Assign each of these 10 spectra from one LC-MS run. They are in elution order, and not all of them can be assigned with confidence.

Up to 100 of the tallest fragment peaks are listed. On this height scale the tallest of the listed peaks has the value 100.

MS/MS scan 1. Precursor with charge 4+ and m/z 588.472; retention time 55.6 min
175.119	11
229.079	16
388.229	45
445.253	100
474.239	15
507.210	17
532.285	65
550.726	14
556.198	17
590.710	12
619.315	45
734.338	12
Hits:
#1 RMSTSHS[Phospho]DESC[Carbamidomethyl]SDGDSSGGGVR	long shot, 35%
#2 RMSTS[Phospho]HSDESC[Carbamidomethyl]SDGDSSGGGVR	long shot, 35%
#3 RMS[Phospho]TSHSDESC[Carbamidomethyl]SDGDSSGGGVR	long shot, 10%
#4 RMST[Phospho]SHSDESC[Carbamidomethyl]SDGDSSGGGVR	long shot, 5%
Too few site-determining ions to place the modification firmly.
Observed mass: 2349.859 Da
Interpreted peaks under the best match: 175.119 y1 | 388.229 y4 | 445.253 y5 | 507.210 b9-98^2 | 532.285 y6 | 550.726 b10-98^2 | 556.198 b9^2 | 590.710 b10-18^2 | 619.315 y7 | 734.338 y8

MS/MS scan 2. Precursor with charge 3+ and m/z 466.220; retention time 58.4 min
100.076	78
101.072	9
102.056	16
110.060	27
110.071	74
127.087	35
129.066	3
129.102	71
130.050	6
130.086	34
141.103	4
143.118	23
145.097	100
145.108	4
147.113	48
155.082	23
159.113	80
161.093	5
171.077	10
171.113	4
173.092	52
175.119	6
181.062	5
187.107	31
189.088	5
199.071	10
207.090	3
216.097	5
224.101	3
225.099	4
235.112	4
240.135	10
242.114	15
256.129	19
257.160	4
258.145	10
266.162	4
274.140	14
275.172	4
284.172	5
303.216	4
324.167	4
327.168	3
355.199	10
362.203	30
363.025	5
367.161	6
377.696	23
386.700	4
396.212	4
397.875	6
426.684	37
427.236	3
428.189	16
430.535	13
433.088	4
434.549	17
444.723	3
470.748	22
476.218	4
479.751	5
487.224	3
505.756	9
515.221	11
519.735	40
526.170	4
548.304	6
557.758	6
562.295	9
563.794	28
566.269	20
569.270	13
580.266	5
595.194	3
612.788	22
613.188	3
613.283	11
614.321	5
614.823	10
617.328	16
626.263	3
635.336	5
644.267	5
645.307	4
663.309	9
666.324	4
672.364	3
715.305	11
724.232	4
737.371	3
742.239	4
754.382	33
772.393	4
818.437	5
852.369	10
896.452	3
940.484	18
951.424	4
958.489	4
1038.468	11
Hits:
#1 ATSVSVHS[Phospho]SVSQK	very likely, 95%
Mods: phosphorylation on S8 | Calculated monoisotopic mass: 1395.6395 Da | Matched intensity: 66% | Cleavages seen: 11 of 12 | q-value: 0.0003 | Observed mass: 1395.638 Da | Order taken from the database: S9-V10
Interpreted peaks: 101.072 imm. Q | 110.071 imm. H | 129.102 y1-18 | 130.086 y1-17 | 145.097 a2 | 147.113 y1 | 155.082 b2-18 | 159.113 internal-SV-28 | 161.093 internal-TS-28 | 171.077 internal-TS-18 | 173.092 b2 | 187.107 internal-SV | 189.088 internal-TS | 216.097 internal-SQ | 242.114 b3-18 | 256.129 internal-SVS-18 | 257.160 y2-18 | 258.145 y2-17 | 274.140 internal-SVS | 275.172 y2 | 324.167 internal-SVH | 362.203 y3 | 377.696 y7-98^2 | 426.684 y7^2 | 470.748 y9-98^2 | 476.218 y8^2 | 519.735 y9^2 | 548.304 y5 | 563.794 y11-98^2 | 569.270 y10^2 | 612.788 y11^2 | 614.321 y12-98^2 | 617.328 y6-98 | 663.309 y12^2 | 715.305 y6 | 754.382 y7-98 | 852.369 y7 | 940.484 y9-98 | 951.424 y8 | 1038.468 y9

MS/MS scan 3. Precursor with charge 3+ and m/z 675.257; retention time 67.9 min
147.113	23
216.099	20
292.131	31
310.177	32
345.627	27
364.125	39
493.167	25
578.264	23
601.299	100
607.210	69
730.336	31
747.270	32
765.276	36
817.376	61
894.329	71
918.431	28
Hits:
#1 [Acetyl]-S[Phospho]DHENTGENTSEYQYK	near certain, 99%
Mods: acetylation on the N-terminus and phosphorylation on S1 | Calculated monoisotopic mass: 2022.7480 Da | Matched intensity: 87% | Cleavages seen: 6 of 15 | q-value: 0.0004 | Observed mass: 2022.749 Da | Order taken from the database: S1-N9, Y13-Q14
Interpreted peaks: 147.113 y1 | 216.099 internal-NT | 292.131 internal-YQ | 310.177 y2 | 364.125 b3-98 | 493.167 b4-98 | 601.299 y4 | 607.210 b5-98 | 730.336 y5 | 765.276 b7-98 | 817.376 y6 | 894.329 b8-98 | 918.431 y7

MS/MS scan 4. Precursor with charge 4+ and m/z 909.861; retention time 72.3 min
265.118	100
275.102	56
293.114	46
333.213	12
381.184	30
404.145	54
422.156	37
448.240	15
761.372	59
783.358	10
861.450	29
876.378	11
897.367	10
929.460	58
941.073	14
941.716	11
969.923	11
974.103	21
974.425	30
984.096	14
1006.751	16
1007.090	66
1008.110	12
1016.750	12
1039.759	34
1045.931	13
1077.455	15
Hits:
#1 EYEVS[Phospho]EDEDEHQQSQVQRDES[Phospho]PAPSEDSVK	long shot, 30%
#2 EYEVSEDEDEHQQS[Phospho]QVQRDES[Phospho]PAPSEDSVK	long shot, 25%
Too few site-determining ions to place the modification firmly.
Observed mass: 3635.415 Da
Interpreted peaks under the best match: 265.118 a2 | 275.102 b2-18 | 293.114 b2 | 333.213 y3 | 381.184 y7^2 | 404.145 b3-18 | 422.156 b3 | 448.240 y4 | 761.372 y7 | 929.460 y9 | 969.923 y17^2

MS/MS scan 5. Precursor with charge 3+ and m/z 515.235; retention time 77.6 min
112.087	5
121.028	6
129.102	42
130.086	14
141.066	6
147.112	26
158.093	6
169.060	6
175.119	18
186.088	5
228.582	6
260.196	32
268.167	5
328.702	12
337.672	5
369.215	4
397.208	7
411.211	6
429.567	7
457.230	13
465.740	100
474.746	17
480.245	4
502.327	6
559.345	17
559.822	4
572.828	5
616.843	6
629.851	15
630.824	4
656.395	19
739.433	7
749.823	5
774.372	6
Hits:
#1 ANS[Phospho]RPTT[Phospho]PGLEIK	likely, 80%
#2 ANSRPT[Phospho]T[Phospho]PGLEIK	long shot, 10%
#3 ANS[Phospho]RPT[Phospho]TPGLEIK	long shot, 10%
Too few site-determining ions to place the modification firmly.
Observed mass: 1542.683 Da
Interpreted peaks under the best match: 112.087 imm. R-17 | 129.102 y1-18 | 130.086 y1-17 | 147.112 y1 | 158.093 a2 | 169.060 b2-17 | 186.088 b2 | 260.196 y2 | 268.167 internal-PGL | 328.702 y6^2 | 397.208 internal-PGLE | 411.211 b4-98 | 502.327 y4 | 559.345 y5 | 630.824 y11-98^2 | 656.395 y6 | 739.433 y7-98

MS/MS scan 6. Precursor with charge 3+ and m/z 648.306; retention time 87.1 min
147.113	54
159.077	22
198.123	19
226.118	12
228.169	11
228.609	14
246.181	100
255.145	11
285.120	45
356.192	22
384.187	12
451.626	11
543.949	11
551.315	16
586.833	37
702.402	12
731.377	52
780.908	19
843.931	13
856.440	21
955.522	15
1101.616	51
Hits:
#1 TGGS[Phospho]VSSDAPSSKDILDVK	very likely, 90%
Mods: phosphorylation on S4 | Calculated monoisotopic mass: 1941.8932 Da | Matched intensity: 77% | Cleavages seen: 8 of 18 | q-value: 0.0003 | Observed mass: 1941.896 Da | Order taken from the database: T1-G2, G3-S4, S6-D8, P10-K13, D14-D17
Interpreted peaks: 147.113 y1 | 159.077 b2 | 228.169 y2-18 | 246.181 y2 | 285.120 b4-98 | 384.187 b5-98 | 551.315 y10^2 | 586.833 y11^2 | 702.402 y6 | 731.377 y14^2 | 780.908 y15^2 | 843.931 y17-98^2 | 1101.616 y10

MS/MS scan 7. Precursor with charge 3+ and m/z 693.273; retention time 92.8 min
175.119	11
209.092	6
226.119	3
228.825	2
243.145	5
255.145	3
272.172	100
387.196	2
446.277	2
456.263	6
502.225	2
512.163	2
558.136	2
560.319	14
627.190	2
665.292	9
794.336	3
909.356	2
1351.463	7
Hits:
#1 RWIS[Phospho]STTSTS[Phospho]NM[Oxidation]YDPR	long shot, 5%
#2 RWISS[Phospho]TTSTS[Phospho]NM[Oxidation]YDPR	long shot, 5%
#3 RWIS[Phospho]STTS[Phospho]TSNM[Oxidation]YDPR	long shot, 5%
#4 RWISSTTS[Phospho]TS[Phospho]NM[Oxidation]YDPR	long shot, 5%
Too few site-determining ions to place the modification firmly.
Observed mass: 2076.797 Da
Interpreted peaks under the best match: 175.119 y1 | 255.145 y2-17 | 272.172 y2 | 387.196 y3 | 456.263 b3 | 794.336 b6-17 | 1351.463 y11-17

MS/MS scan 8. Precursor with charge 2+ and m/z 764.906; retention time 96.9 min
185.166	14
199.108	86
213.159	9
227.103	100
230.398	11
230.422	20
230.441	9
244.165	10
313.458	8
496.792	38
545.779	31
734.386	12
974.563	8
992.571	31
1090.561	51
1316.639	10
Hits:
#1 IVPEPTGTPLLS[Phospho]PK	very likely, 85%
Mods: phosphorylation on S12 | Calculated monoisotopic mass: 1527.7950 Da | Matched intensity: 87% | Cleavages seen: 4 of 13 | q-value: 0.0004 | Observed mass: 1527.797 Da | Order taken from the database: I1-V2, P3-E4, P5-T8, P9-S12, P13-K14
Interpreted peaks: 185.166 a2 | 199.108 internal-PT | 213.159 b2 | 227.103 internal-PE | 244.165 y2 | 496.792 y10-98^2 | 545.779 y10^2 | 734.386 y6 | 992.571 y10-98 | 1090.561 y10 | 1316.639 y12

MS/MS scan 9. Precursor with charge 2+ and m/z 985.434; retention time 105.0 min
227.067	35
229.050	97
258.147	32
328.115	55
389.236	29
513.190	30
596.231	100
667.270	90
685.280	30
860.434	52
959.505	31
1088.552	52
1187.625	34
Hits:
#1 [Acetyl]-S[Phospho]DTANTAVEVDEQVIEK	likely, 80%
#2 [Acetyl]-SDT[Phospho]ANTAVEVDEQVIEK	long shot, 15%
Too few site-determining ions to place the modification firmly.
Observed mass: 1968.853 Da
Interpreted peaks under the best match: 227.067 b2-98 | 258.147 y2-18 | 328.115 b3-98 | 389.236 y3 | 513.190 b5-98 | 685.280 b7-98 | 860.434 y7 | 959.505 y8 | 1088.552 y9 | 1187.625 y10

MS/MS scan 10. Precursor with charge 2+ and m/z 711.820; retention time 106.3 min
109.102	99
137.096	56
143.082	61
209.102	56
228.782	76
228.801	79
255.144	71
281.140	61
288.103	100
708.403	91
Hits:
#1 S[Phospho]MSLDTPVSVAHV	toss-up, 45%
#2 SMS[Phospho]LDTPVSVAHV	long shot, 35%
#3 SMSLDT[Phospho]PVSVAHV	long shot, 10%
Too few site-determining ions to place the modification firmly.
Observed mass: 1421.625 Da
Interpreted peaks under the best match: 255.144 y2 | 288.103 b3-98 | 708.403 y7

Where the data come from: organism=Caenorhabditis elegans. Protease for the digest: trypsin. The measurements used Q Exactive HF as the mass spectrometer and HCD for fragmentation.